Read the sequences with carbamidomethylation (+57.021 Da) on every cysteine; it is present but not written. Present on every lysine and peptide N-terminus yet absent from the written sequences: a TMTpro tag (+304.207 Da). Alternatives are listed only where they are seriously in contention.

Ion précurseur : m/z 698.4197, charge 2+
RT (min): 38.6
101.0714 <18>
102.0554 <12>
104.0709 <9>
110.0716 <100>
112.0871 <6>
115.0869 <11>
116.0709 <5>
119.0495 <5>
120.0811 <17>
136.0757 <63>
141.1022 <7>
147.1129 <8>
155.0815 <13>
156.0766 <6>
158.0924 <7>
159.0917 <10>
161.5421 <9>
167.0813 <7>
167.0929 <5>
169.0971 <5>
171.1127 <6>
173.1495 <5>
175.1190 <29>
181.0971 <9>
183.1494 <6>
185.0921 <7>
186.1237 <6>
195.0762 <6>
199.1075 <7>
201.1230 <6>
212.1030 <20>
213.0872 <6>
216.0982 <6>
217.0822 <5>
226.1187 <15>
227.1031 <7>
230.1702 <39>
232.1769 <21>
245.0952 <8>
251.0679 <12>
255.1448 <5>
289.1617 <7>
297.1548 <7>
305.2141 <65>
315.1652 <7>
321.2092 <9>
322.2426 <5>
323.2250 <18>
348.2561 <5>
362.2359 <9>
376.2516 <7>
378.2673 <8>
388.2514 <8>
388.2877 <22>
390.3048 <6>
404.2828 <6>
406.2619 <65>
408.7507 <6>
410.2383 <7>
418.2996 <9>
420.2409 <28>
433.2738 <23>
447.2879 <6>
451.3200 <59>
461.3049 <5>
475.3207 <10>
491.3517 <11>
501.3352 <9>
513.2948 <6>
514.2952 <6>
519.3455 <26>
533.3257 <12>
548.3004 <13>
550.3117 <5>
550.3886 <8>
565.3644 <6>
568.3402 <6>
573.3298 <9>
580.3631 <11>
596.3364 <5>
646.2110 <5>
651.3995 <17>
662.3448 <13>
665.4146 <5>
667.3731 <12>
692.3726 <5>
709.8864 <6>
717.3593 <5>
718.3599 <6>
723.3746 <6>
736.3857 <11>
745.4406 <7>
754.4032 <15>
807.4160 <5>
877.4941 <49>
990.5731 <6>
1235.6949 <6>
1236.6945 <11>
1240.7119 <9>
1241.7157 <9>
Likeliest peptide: TIPEAEK [fairly high, 95%]
Modifications: only the fixed ones
Precursor error: -1.3 ppm
Bond coverage: 5 of 6
Source protein: Cullin-associated NEDD8-dissociated protein 1 (CAND1, Q86VP6)
Protein positions: 1185-1191
Taxon: Homo sapiens
Cleavage: one end was not made by the enzyme
Explained peaks: 102.06 [imm. E], 305.21 [cleaved tag], 378.27 [a1], 406.26 [b1], 451.32 [y1], 491.35 [a2], 501.34 [b2-18], 519.35 [b2], 580.36 [y2], 651.40 [y3], 745.44 [b4], 877.49 [y5], 990.57 [y6]

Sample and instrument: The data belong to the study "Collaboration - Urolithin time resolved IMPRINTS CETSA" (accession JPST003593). The sample was prepared from Homo sapiens. Recorded for this sample: strain: HEK293; material: cells; fraction: 8. The digesting enzyme was trypsin. Instrument: Q Exactive; fragmentation: HCD.